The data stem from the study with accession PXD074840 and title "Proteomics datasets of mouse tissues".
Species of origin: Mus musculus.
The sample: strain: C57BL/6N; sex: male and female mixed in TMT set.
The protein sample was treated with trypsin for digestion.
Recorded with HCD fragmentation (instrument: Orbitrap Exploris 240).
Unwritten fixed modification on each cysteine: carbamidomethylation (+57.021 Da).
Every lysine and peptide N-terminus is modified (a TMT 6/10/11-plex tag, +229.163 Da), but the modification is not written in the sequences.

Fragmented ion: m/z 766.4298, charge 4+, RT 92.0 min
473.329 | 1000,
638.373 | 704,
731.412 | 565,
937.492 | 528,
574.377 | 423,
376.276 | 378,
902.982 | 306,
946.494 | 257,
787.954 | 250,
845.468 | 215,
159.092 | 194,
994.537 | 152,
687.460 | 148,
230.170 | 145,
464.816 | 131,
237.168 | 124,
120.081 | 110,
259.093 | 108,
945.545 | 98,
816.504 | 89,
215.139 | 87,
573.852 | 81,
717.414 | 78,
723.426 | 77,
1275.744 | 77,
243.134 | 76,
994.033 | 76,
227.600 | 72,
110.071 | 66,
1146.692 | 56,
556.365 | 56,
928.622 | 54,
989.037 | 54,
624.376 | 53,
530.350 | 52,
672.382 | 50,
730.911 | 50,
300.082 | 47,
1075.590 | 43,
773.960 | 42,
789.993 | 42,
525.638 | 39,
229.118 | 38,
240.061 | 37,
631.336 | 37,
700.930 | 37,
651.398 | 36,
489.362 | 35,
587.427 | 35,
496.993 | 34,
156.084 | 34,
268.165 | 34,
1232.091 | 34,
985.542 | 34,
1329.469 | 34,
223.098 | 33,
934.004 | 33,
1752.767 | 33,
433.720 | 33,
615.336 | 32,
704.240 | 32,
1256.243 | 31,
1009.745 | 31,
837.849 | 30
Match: KIIDSMEWLDDSIIEEITPK
Est. probability: 99%
Next best: -
PTMs: only the fixed ones
Theoretical neutral mass: 3061.6866 Da
Intensity explained: 81%
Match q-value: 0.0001
Source protein: Fatty acyl-CoA reductase 2 (Far2, Q7TNT2)
Precursor neutral mass: 3061.690 Da
Stretches of unproven order: I2-D4, S5-M6
Interpreted peaks:
y2	473.33
b7(2+)	638.37
b8(2+)	731.41
b12-18(2+)	937.49
y3	574.38
y1	376.28
b11(2+)	902.98
b12(2+)	946.49
b9(2+)	787.95
b10(2+)	845.47
imm. W	159.09
b13-18(2+)+i	994.54
y4	687.46
intact tag	230.17
b4(2+)	464.82
y2(2+)	237.17
int EE	259.09
y6	945.55
y5	816.50
int IT	215.14
b6(2+)	573.85
b7	1275.74
int IE	243.13
b13-18(2+)	994.03
b6	1146.69
y3-18	556.37
b4	928.62
int ID	229.12
b1	587.43